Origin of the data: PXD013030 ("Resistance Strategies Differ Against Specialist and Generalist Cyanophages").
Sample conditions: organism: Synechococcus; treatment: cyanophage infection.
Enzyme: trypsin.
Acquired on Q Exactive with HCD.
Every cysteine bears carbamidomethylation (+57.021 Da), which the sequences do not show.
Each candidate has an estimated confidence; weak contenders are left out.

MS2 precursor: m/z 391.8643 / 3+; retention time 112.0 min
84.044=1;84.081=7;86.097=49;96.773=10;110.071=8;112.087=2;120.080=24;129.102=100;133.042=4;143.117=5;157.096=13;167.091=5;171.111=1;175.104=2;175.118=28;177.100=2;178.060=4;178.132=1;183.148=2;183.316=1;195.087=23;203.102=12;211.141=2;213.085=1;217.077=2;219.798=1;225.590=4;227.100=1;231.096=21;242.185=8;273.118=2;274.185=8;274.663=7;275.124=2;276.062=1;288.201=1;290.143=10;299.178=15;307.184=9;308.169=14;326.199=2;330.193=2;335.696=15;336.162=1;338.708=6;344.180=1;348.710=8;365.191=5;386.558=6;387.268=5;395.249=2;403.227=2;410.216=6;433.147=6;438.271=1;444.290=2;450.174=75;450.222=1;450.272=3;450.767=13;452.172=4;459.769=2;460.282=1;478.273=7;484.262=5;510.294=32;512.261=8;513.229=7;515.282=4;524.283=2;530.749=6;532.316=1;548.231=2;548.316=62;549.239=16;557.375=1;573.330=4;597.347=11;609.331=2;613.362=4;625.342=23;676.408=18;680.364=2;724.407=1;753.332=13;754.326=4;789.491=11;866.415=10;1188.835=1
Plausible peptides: {"IGHLGFVCDR": "99%"}
Modified residues: only the fixed ones
Calculated monoisotopic mass: 1172.5761 Da
Precursor mass error: -4.2 ppm
Matched intensity: 39%
Bond coverage: 9 of 9
Observed mass: 1172.571 Da
Residues whose order the peaks leave open: none
Fragment ions: 175.118 -> y1 | 290.143 -> y2 | 450.174 -> y3 | 225.590 -> y3^2 | 549.239 -> y4 | 275.124 -> y4^2 | 753.332 -> y6 | 866.415 -> y7 | 530.749 -> y9^2 | 171.111 -> b2 | 308.169 -> b3 | 478.273 -> b5 | 625.342 -> b6 | 724.407 -> b7 | 273.118 -> y2-NH3 | 433.147 -> y3-NH3 | 217.077 -> y3-NH3^2 | 143.117 -> a2 | 597.347 -> a6 | 365.191 -> GHLG internal | 86.097 -> imm(L/I) | 110.071 -> imm(H) | 112.087 -> imm(R-NH3) | 120.080 -> imm(F) | 133.042 -> imm(C(cam))